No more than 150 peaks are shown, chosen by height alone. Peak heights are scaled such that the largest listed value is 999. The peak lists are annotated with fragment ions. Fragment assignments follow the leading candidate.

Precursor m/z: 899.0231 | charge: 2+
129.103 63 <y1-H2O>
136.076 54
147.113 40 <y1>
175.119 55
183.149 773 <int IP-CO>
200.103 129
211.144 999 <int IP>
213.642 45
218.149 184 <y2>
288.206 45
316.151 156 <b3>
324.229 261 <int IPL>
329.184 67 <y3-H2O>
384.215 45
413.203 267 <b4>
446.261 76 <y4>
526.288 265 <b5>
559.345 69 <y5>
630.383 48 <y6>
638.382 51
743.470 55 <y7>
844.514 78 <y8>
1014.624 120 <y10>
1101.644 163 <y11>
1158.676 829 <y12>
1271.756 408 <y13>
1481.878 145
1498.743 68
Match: SDIPLIGSGLTLALVEAK - 99%
Formula: C81H141N19O26 | Error: +1.2 ppm | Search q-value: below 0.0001 | Precursor neutral mass: 1796.032 Da | Residues whose order the peaks leave open: S1-I3, G9-L10, V15-E16

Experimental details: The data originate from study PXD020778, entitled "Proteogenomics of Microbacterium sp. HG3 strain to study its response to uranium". This sample is of Microbacterium sp. origin. Conditions of this sample: strain: HG3. Peptides were generated by digestion with trypsin. Instrument = Q Exactive HF.